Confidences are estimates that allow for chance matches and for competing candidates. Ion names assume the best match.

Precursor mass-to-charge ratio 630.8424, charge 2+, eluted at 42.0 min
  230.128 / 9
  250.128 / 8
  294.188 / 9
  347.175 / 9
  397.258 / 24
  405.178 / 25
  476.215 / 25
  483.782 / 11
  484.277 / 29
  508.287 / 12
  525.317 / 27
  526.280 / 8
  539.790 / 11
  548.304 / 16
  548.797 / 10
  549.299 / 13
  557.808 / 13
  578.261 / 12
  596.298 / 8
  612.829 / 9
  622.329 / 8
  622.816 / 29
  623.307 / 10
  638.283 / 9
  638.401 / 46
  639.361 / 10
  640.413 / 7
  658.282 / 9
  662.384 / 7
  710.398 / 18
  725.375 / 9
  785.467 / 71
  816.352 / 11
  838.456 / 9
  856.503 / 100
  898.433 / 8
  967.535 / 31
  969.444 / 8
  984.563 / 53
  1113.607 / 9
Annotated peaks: y3 (397.258), y4 (525.317), y5 (638.401), y6 (785.467), y7 (856.503), y8 (984.563), y9 (1113.607), b3 (405.178), b4 (476.215), y4-NH3 (508.287), y8-NH3 (967.535), y8-NH3 2+ (484.277), y9-H2O 2+ (548.304), y9-NH3 2+ (548.797), precursor-NH3 2+ (622.329), FLQH internal (526.280), y9-NH3 2+ iso1 (549.299)
Likeliest peptide: FEQAFLQHLK
Match probability: 99%
Other possibilities: nothing close
Modifications: none | Chemical formula: C60H89N15O15 | Theoretical neutral mass: 1259.6663 Da | Precursor error: +3.2 ppm | Intensity explained: 68% | Backbone bonds with an ion: 7 of 9 | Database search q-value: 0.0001 | Precursor neutral mass: 1259.670 Da | Residues the ladder does not order: H8-K10

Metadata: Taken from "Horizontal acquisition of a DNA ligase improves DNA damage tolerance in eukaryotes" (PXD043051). The origin of the sample is Adineta vaga. The sample: material: whole animal soluble protein extract. The proteins were cleaved with trypsin. The measurements were made on timsTOF Pro.